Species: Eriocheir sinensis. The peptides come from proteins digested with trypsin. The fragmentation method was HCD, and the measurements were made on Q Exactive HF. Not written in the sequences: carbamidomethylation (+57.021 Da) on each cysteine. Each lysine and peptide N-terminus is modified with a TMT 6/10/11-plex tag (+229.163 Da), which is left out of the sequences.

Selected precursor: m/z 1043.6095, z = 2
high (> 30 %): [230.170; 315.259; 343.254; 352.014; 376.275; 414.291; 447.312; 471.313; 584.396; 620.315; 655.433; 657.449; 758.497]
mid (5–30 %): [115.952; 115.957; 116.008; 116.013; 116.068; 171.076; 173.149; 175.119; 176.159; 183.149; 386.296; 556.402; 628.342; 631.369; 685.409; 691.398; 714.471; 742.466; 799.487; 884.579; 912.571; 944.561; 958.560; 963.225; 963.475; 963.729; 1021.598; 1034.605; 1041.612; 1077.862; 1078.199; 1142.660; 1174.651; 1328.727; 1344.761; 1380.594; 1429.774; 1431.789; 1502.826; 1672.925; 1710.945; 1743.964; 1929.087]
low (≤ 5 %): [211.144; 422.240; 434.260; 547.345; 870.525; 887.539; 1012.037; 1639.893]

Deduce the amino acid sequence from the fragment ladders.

In neutral form, the 2+ precursor at m/z 1043.6095 has a mass of 2085.204 Da.

y ladder, starting at 19.018 for water plus a proton, read from the C-terminus:
y1 376.275: +357.257 = K(+229.16)
y2 447.312: +71.037 = A
y4 657.449: +210.137 = a gap that may be L/I + P (this step gives no order)
y5 758.497: +101.048 = T
y6 887.539: +129.042 = E
y7 944.561: +57.022 = G
y9 1174.651: +230.090 = a gap that may be E + T, or M + V (this step gives no order)
y11 1344.761: +170.110 = a gap that may be A + V, or G + L/I (this step gives no order)
y12 1431.789: +87.028 = S
y13 1502.826: +71.037 = A
y15 1672.925: +170.099 = a gap that may be A + V, or G + L/I (this step gives no order)
y16 1743.964: +71.039 = A
Last y ion to MH+: 342.25 = L/I with the terminal +229.16

b series from the N-terminal end, starting value H+ (1.007):
b1 343.254: +342.247 = L/I with the terminal +229.16
b2 414.291: +71.037 = A
b3 471.313: +57.022 = G
b4 584.396: +113.083 = L/I
b5 655.433: +71.037 = A
b6 742.466: +87.033 = S
b7 799.487: +57.021 = G
b8 912.571: +113.084 = L/I
b9 1041.612: +129.041 = E
b10 1142.660: +101.048 = T
b ion 1328.727: +186.067 = a gap that may be W, or A + D, or E + G (this step gives no order)
b ion 1429.774: +101.047 = T
b ion 1710.945: +281.171 = an unassigned stretch
Remaining mass between the last b ion and MH+ - H2O: 357.26 = K(+229.16)

That gives LAGLASGLETGET[210.137 Da]AK; these steps do not settle the rest. Each L may be isoleucine.

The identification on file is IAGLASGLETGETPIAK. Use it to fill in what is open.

PI accounts for the 210.137 gap (calc. 210.137).
The whole peptide comes to 2085.209 Da, against 2085.204 measured.

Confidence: high
Assigned peaks: 183.149 PI-CO internal, 211.144 PI internal, 230.170 cleaved tag, 315.259 a1, 343.254 b1, 376.275 y1, 386.296 a2, 414.291 b2, 447.312 y2, 471.313 b3, 556.402 a4, 584.396 b4, 655.433 b5, 657.449 y4, 714.471 a6, 742.466 b6, 758.497 y5, 799.487 b7, 884.579 a8, 887.539 y6, 912.571 b8, 944.561 y7, 1034.605 parent-H2O²⁺, 1041.612 b9, 1142.660 b10, 1174.651 y9, 1328.727 b12, 1344.761 y11, 1429.774 b13, 1431.789 y12, 1502.826 y13, 1672.925 y15, 1710.945 b16, 1743.964 y16